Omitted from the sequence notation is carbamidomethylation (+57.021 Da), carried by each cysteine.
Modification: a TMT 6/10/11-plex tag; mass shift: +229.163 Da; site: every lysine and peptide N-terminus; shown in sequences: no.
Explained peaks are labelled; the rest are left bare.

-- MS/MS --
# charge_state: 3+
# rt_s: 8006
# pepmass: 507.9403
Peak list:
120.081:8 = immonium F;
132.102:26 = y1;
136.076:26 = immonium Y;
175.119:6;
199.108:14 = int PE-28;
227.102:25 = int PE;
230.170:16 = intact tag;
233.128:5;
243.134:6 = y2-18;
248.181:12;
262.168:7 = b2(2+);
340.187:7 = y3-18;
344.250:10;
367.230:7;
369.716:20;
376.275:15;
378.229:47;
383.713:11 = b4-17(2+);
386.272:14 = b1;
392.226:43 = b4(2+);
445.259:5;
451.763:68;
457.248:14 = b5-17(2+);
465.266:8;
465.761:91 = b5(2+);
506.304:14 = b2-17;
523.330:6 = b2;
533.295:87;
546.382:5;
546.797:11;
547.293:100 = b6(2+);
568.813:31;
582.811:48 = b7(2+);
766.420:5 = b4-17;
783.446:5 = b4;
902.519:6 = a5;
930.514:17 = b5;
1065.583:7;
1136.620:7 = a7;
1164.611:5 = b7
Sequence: RHPYFYAPEL
P(correct): 99%
Elemental formula: C71[13C]4H105N16[15N]O17
Monoisotopic mass: 1520.7979 Da
Mass error: +0.8 ppm
Order taken from the database: P3-Y4, P8-E9

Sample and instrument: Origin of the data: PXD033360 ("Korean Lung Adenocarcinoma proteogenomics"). The biological source of the sample is Homo sapiens. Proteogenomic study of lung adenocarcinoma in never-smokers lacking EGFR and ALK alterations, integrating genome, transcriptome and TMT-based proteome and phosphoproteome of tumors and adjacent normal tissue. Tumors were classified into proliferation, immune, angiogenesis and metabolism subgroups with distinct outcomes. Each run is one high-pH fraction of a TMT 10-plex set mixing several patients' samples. Sample details: material: lung tissue; clinical group: never-smoker lung adenocarcinoma without EGFR or ALK alteration; extract: tryptic peptides, high-pH reversed-phase fraction, global proteome; fraction: 22. Digestion was done with trypsin. These are HCD spectra acquired on Q Exactive.